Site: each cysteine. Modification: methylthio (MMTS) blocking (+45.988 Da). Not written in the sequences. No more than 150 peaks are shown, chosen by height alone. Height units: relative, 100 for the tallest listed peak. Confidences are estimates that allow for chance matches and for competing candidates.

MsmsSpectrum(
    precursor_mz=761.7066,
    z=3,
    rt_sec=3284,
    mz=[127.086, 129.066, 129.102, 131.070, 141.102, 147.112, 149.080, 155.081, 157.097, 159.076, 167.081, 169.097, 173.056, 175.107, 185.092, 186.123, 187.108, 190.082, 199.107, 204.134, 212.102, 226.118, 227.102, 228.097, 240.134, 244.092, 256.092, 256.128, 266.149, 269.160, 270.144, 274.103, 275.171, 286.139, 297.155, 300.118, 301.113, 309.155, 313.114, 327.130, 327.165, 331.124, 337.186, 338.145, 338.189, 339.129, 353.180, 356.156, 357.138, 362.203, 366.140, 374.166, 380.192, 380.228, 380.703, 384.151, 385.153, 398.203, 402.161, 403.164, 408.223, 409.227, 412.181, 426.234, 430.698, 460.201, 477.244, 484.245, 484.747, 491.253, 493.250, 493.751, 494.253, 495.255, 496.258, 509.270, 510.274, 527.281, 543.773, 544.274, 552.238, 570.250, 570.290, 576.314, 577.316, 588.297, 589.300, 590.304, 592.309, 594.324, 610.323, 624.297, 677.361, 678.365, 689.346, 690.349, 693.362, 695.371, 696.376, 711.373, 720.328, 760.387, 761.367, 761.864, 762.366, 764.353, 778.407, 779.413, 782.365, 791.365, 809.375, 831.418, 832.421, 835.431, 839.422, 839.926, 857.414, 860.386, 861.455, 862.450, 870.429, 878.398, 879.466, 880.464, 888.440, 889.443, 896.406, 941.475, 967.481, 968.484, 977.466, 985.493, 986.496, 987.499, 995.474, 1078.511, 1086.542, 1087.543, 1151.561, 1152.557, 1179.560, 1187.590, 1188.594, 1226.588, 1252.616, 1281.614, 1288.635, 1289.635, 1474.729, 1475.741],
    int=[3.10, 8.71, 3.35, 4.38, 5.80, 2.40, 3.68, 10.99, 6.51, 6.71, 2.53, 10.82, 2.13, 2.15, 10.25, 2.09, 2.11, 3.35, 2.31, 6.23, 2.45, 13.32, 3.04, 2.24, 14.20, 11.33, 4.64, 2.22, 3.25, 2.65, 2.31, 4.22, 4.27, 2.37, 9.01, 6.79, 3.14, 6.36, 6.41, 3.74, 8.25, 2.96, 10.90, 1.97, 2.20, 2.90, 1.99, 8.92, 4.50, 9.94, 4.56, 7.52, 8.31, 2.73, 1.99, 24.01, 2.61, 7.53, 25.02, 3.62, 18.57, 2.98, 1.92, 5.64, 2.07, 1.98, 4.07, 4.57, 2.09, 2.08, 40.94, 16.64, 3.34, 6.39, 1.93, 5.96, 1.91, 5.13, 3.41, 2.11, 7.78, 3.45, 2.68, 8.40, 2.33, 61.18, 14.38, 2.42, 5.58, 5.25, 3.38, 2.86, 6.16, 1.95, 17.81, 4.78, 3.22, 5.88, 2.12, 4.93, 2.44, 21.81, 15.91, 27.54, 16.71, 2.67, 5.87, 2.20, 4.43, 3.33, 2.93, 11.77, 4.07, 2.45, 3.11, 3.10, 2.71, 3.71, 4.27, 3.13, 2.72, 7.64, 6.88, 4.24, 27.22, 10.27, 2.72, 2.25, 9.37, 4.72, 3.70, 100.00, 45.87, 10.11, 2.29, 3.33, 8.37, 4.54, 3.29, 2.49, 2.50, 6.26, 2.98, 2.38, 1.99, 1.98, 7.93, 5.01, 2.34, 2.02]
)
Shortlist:
1) GADGTPAPAASVTTTPGAATPESAGK | secure
Formula: C95H155N27O38; Theoretical neutral mass: 2282.1026 Da; Mass error: -2.0 ppm; Intensity explained: 71%
Marked peaks:
y1 147.11
y2 204.13
y3 275.17
y4 362.20
y6 588.30
y7 689.35
y9 831.42
y10 888.44
y11 985.49
y11++ 493.25
y12 1086.54
y12++ 543.77
y13 1187.59
y14 1288.64
y16 1474.73
y21++ 941.48
b2 129.07
b3 244.09
b4 301.11
b5 402.16
b7 570.25
b10 809.38
b11 896.41
b12 995.47
y1-H2O 129.10
y2-H2O 186.12
y2-NH3 187.11
y6-H2O 570.29
y6-NH3++ 286.14
y10-H2O 870.43
y11-H2O 967.48
y11-H2O++ 484.25
b5-H2O 384.15
b7-H2O 552.24
b9-H2O 720.33
b10-H2O 791.37
b11-H2O 878.40
b12-H2O 977.47
b13-H2O 1078.51
b14-H2O 1179.56
a5 374.17
internal PG-CO 127.09
internal PA-CO 141.10
internal PG 155.08
internal GT 159.08
internal PA 169.10
internal DG 173.06
internal TP 199.11
internal PGA 226.12
internal PE 227.10
internal APA 240.13
internal DGT-H2O 256.09
internal GTP 256.13
internal PAP 266.15
internal TPA 270.14
internal DGT 274.10
internal PGAA 297.16
internal GTPA 327.17
internal PAPA 337.19
internal PGAAT 398.20
internal PAPAA 408.22
internal PAASV 426.23
internal PAPAAS 495.26
internal PAASVT 527.28
internal PAPA 13C 338.19
b5-H2O 13C 385.15
b5 13C 403.16
internal PAPAA 13C 409.23
y11-H2O++ 13C 484.75
y11++ 13C 493.75
y11++ 13C2 494.25
internal PAPAAS 13C 496.26
y12++ 13C 544.27
y6 13C 589.30
y6 13C2 590.30
y7 13C 690.35
y9 13C 832.42
y10 13C 889.44
y11-H2O 13C 968.48
y11 13C 986.50
y11 13C2 987.50
y12 13C 1087.54
y13 13C 1188.59
y14 13C 1289.64
y16 13C 1475.74

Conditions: The sample derives from Marchantia polymorpha. Proteolytic enzyme: trypsin. Spectra were recorded on Orbitrap Exploris 480 using HCD fragmentation.